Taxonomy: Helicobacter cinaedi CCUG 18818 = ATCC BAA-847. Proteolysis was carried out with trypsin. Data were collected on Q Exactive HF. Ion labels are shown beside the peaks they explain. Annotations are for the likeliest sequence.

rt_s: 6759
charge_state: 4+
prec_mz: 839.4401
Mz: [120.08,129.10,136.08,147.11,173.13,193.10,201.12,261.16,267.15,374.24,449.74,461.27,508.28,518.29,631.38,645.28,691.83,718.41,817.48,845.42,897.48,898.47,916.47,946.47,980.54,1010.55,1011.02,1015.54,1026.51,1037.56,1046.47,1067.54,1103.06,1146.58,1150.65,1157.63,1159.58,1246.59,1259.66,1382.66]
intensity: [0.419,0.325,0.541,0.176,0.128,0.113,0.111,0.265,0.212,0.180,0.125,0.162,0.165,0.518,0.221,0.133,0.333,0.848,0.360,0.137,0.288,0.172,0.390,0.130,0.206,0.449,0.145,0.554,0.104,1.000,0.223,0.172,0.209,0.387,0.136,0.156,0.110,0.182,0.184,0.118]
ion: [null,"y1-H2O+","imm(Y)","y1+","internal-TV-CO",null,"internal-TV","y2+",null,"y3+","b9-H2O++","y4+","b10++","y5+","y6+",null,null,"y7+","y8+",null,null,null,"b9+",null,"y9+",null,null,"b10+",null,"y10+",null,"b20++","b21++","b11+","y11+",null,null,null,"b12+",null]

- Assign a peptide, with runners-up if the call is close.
  KAEITNSTAVMLTTVSKDENAIGYVSLGSLNK
Posterior probability: 99%
Other possibilities: n/a

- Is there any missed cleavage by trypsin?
  The missed-cleavage count is 2, with no cut after K1 and K17.

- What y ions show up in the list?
  y1, y2, y3, y4, y5, y6, y7, y8, y9, y10 and y11.